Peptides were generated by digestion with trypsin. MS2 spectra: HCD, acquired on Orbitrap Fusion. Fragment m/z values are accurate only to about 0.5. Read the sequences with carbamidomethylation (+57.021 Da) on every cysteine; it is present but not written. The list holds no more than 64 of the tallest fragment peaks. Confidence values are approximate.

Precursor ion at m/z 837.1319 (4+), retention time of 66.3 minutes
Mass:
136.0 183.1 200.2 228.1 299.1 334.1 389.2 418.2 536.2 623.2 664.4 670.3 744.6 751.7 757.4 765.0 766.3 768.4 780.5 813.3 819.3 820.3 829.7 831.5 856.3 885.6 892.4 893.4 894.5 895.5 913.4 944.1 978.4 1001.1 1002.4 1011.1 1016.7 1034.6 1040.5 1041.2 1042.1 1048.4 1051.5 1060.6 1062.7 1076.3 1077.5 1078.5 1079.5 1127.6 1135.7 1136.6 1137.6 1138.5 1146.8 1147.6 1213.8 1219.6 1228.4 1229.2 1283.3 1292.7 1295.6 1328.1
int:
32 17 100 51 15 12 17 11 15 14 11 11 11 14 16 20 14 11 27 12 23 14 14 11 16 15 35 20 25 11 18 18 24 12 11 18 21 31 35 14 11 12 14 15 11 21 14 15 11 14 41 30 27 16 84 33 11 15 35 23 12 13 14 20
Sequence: not identified